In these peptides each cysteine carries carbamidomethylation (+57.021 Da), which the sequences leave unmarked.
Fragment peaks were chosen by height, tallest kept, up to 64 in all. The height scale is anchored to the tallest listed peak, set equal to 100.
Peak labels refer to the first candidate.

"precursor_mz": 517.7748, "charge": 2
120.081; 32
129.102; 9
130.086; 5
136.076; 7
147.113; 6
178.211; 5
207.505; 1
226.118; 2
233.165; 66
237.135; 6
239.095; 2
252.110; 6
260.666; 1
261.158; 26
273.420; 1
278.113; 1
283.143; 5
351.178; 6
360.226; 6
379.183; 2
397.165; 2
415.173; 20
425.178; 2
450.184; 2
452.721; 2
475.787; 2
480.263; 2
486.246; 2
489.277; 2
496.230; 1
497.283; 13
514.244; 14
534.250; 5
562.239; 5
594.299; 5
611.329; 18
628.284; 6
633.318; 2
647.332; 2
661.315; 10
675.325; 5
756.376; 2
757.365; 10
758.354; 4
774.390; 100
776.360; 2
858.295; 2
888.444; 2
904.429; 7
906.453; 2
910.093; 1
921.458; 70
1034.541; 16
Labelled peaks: 147.113 is y1, 360.226 is y3, 497.283 is y4, 611.329 is y5, 921.458 is y7, 261.158 is b2, 675.325 is b5, 774.390 is b6, 888.444 is b7, 129.102 is y1-H2O, 130.086 is y1-NH3, 480.263 is y4-NH3, 594.299 is y5-NH3, 904.429 is y7-NH3, 452.721 is y7-NH3++, 756.376 is b6-H2O, 757.365 is b6-NH3, 379.183 is b6-NH3++, 233.165 is a2, 647.332 is a5, 1034.541 is precursor, 237.135 is internal HV, 252.110 is internal NH, 278.113 is internal YN, 351.178 is internal NHV, 415.173 is internal YNH, 514.244 is internal YNHV, 562.239 is internal FYNH, 120.081 is immonium F, 136.076 is immonium Y
Leading candidate: LFYNHVNK - 99%
Mods: none
Molecular formula: C49H71N13O12
Precursor error: +0.5 ppm
Matched intensity: 88%
Cleavages seen: 7 of 7
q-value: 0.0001
Protein's organism: Trichoplusia ni

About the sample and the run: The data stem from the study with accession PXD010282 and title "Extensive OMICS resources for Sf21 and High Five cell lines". The study covers Spodoptera frugiperda and Trichoplusia ni. Sample details: strain: High Five; material: cells; extract: tryptic peptides, high pH reversed-phase prefractionated; method: MaxQuant Andromeda peak list, HCD FTMS. Digested with trypsin. Fragment peaks have been charge-reduced to 1+ wherever their charge could be determined.